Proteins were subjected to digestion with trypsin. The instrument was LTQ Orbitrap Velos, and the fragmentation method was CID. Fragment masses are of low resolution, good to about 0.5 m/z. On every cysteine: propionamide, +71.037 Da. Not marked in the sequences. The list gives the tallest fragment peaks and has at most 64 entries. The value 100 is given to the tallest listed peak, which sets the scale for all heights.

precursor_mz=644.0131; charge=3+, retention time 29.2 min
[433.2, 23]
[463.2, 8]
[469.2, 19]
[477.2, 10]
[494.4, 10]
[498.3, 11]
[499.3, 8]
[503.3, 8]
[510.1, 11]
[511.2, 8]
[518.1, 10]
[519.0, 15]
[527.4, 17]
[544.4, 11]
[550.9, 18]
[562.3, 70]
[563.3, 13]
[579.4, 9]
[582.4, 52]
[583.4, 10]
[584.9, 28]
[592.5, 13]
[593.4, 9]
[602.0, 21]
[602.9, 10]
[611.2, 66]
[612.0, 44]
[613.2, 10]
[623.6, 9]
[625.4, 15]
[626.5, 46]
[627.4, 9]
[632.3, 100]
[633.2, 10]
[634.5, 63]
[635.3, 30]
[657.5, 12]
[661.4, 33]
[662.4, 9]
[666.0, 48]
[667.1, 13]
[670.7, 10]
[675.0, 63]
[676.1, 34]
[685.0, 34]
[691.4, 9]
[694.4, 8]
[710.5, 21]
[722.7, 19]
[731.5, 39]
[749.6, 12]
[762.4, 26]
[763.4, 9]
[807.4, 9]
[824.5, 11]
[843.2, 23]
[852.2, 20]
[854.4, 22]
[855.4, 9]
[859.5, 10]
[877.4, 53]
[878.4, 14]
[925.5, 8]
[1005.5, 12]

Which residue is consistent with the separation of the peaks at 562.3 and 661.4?
The residue mass of valine (V) is 99.1, which matches the gap of 99.1.

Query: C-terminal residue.
Lysine, written K.

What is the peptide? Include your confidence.
VKQIIQNTQDTVESQAK
Match probability: 99%

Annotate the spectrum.
562.3,y5+
611.2,y11++ or y16+++
675.0,y12++
877.4,y8+
582.4,b5+
626.5,b11-H2O++
731.5,y13++
685.0,b12++
661.4,y6+
584.9,b10++
762.4,y7+
433.2,y4+
710.5,b6+
852.2,y15++
469.2,b4+
527.4,b9++
878.4,y8+ M+1
563.3,y5+ M+1
1005.5,y9+
749.6,b13++
824.5,b7+
583.4,b5+ M+1
662.4,y6+ M+1
807.4,b7-NH3+
763.4,y7+ M+1
463.2,b8++
925.5,b8+
503.3,y9++

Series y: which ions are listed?
y4, y5, y6, y7, y8, y9, y12, y13 and y15.

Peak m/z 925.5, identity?
The identity of the m/z 925.5 peak is b8+: the first 8 residues (VKQIIQNT), charge 1+.

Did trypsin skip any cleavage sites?
1 altogether: after K2.